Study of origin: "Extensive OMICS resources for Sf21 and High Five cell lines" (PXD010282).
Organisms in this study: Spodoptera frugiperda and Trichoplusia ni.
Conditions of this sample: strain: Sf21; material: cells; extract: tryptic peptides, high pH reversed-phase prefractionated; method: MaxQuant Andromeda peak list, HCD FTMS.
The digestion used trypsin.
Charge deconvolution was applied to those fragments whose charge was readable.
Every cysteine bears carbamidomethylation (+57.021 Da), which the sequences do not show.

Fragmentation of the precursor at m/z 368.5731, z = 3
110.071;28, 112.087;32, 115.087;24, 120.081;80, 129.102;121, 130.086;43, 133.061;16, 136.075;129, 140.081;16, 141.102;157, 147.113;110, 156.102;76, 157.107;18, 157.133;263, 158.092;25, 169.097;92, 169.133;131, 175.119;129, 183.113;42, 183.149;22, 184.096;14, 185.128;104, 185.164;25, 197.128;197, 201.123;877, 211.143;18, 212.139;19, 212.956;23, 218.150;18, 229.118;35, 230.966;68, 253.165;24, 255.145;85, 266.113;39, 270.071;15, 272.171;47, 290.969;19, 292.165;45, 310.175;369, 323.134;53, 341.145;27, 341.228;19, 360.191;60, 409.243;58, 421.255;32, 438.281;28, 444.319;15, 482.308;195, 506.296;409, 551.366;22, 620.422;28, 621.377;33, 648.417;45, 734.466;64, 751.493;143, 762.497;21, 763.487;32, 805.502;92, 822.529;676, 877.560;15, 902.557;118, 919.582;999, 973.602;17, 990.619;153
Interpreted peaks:
mz,ion
919.582,y8
822.529,y7
157.133,a2
482.308,y4
141.102,AP-CO internal
990.619,y9
751.493,y6
175.119,y1
902.557,y8-NH3
185.128,b2
169.097,AP internal
805.502,y7-NH3
255.145,y2-NH3
734.466,y6-NH3
272.171,y2
648.417,PALRPL internal
621.377,y5-NH3
112.087,imm. R-NH3
438.281,PALR internal
158.092,y1-NH3
183.149,PL-CO internal
341.228,ALR internal
157.107,y1-H2O
211.143,PL internal
Interpretation: LAPALRPLPR
How sure: almost certain
Could also be: n/a
Modified residues: none
Calculated mass: 1102.6975 Da
Bond coverage: 7 of 9
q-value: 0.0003